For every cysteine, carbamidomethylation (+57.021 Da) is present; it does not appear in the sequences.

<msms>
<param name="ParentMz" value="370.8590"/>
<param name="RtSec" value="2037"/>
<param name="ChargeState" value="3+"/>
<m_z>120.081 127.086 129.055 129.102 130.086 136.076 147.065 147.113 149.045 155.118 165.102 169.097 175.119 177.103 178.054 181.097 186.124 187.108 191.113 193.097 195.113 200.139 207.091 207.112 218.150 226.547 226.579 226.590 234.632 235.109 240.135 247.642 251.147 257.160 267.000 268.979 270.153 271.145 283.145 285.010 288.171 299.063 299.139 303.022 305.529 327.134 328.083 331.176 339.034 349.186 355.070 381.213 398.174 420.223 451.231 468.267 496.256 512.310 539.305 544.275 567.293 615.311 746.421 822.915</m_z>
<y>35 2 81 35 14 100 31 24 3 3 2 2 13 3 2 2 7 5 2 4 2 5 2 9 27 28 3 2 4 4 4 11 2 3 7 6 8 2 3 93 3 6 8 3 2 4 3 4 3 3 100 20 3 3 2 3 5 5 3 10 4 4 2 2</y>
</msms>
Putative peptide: GKYFAYYAK
P(correct): 0.99
Chemical formula: C56H75N11O13
Calculated mass: 1109.5546 Da
Error: +0.5 ppm
Matched intensity: 38%
Cleavages seen: 7 of 8
Source protein: Peptidase S8 (CBS1_04240, A0ABX5QRB4)
Observed mass: 1109.555 Da
Cleavage: one end was not made by the enzyme
Ion assignments: 120.081 Imm-F | 129.102 y1-H2O | 130.086 y1-NH3 | 136.076 Imm-Y | 147.113 y1 | 169.097 b2-NH3 | 186.124 b2 | 191.113 y3++ | 200.139 y2-H2O | 218.150 y2 | 331.176 b3-H2O | 349.186 b3 | 381.213 y3 | 398.174 internal AYY | 496.256 b4 | 544.275 y4 | 567.293 b5 | 615.311 y5

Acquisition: The sample analysed here came from Fervidobacterium changbaicum. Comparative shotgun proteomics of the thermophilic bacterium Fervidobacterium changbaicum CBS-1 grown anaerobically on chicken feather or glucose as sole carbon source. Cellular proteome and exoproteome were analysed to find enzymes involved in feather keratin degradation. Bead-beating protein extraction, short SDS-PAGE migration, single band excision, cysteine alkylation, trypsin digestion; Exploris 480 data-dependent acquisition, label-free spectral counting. Protease for the digest: trypsin. Instrument used: Orbitrap Exploris 480.